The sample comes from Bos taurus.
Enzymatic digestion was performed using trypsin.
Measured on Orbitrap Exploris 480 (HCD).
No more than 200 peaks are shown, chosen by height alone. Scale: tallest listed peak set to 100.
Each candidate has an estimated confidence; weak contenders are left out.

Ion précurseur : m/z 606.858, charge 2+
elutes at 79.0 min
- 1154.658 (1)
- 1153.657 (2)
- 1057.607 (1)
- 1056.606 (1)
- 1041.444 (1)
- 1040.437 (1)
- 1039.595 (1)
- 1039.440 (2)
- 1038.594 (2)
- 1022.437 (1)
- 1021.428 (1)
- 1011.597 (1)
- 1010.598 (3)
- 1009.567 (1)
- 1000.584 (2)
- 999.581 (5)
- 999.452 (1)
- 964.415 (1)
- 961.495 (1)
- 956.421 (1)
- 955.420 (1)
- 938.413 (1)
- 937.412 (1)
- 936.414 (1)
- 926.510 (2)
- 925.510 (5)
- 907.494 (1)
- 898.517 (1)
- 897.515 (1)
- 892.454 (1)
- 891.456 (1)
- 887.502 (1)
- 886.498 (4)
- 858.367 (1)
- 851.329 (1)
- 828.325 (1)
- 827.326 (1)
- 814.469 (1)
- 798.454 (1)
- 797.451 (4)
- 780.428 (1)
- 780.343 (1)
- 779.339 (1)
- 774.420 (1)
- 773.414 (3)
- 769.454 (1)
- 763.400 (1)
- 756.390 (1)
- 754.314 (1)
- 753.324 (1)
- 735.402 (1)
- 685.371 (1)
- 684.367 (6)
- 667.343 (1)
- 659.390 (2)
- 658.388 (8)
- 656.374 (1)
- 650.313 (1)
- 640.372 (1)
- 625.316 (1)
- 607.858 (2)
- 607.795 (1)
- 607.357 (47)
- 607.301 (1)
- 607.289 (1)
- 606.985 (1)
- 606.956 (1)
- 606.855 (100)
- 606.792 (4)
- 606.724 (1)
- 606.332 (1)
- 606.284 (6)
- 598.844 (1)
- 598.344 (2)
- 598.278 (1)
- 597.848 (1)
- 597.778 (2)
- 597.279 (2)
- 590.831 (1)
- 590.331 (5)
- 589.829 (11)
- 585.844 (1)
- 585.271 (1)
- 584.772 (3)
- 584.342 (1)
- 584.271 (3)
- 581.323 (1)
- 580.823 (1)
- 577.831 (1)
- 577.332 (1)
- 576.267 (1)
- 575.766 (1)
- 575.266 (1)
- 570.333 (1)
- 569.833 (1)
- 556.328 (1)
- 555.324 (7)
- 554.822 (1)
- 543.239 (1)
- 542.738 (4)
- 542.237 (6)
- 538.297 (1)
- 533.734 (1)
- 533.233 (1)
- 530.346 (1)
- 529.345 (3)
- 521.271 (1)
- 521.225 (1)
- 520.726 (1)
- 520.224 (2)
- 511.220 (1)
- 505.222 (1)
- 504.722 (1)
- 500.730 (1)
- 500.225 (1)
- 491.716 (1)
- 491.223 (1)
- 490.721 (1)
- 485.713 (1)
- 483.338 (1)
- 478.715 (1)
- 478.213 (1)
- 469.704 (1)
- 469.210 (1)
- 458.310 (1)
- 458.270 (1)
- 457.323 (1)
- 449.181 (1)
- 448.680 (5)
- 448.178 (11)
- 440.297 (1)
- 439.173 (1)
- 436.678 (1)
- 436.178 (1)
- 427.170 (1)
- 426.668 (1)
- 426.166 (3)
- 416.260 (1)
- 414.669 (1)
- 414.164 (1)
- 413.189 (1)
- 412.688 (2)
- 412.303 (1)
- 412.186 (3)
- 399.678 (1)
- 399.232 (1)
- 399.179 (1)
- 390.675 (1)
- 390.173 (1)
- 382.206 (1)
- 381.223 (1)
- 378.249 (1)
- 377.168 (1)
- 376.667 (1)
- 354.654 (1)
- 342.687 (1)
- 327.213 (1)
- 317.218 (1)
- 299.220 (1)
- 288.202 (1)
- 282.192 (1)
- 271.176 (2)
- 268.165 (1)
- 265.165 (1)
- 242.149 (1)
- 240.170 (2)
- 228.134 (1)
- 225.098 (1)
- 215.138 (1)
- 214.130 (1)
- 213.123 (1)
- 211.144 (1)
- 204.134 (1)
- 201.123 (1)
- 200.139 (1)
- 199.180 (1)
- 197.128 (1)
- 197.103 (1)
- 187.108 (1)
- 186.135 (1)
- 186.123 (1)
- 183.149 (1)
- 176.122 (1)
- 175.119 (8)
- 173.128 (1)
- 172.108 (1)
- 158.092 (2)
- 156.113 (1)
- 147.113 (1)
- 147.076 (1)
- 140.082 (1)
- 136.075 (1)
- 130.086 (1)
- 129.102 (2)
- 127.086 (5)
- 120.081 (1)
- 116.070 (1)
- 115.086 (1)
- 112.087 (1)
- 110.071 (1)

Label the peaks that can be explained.
175.12 = y1 +R, 288.20 = y2 +L, 416.26 = y3 +Q, 529.35 = y4 +L, 658.39 = y5 +E, 773.41 = y6 +D, 886.50 = y7 +L, 999.58 = y8 +L, 214.13 = b1 +[Carbamidomethyl]-R, 327.21 = b2 +L, 440.30 = b3 +L, 555.32 = b4 +D, 684.37 = b5 +E, 342.69 = b5(2+), 797.45 = b6 +L, 399.23 = b6(2+), 925.51 = b7 +Q, 1038.59 = b8 +L, 158.09 = y1-NH3, 271.18 = y2-NH3, 640.37 = y5-H2O, 756.39 = y6-NH3, 538.30 = b4-NH3, 667.34 = b5-NH3, 780.43 = b6-NH3, 907.49 = b7-H2O, 186.14 = a1, 299.22 = a2, 412.30 = a3, 656.37 = a5, 769.45 = a6, 897.52 = a7, 1010.60 = a8, 597.85 = p-H2O(2+), 598.34 = p-NH3(2+), 606.86 = p(2+), 112.09 = imm R-NH3, 176.12 = y1 isotope, 530.35 = y4 isotope, 556.33 = b4 isotope, 598.84 = p-NH3(2+) isotope, 659.39 = y5 isotope, 685.37 = b5 isotope, 774.42 = y6 isotope, 798.45 = b6 isotope, 887.50 = y7 isotope, 898.52 = a7 isotope, 926.51 = b7 isotope, 1000.58 = y8 isotope, 1011.60 = a8 isotope, 1039.60 = b8 isotope

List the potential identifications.
[Carbamidomethyl]-RLLDELQLR [0.90]

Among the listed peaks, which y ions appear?
y1, y2, y3, y4, y5, y6, y7 and y8.

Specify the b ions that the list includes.
b1, b2, b3, b4, b5, b6, b7 and b8.

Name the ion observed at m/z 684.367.
The peak at m/z 684.367 is b5: the first 5 residues (RLLDE), charge 1+.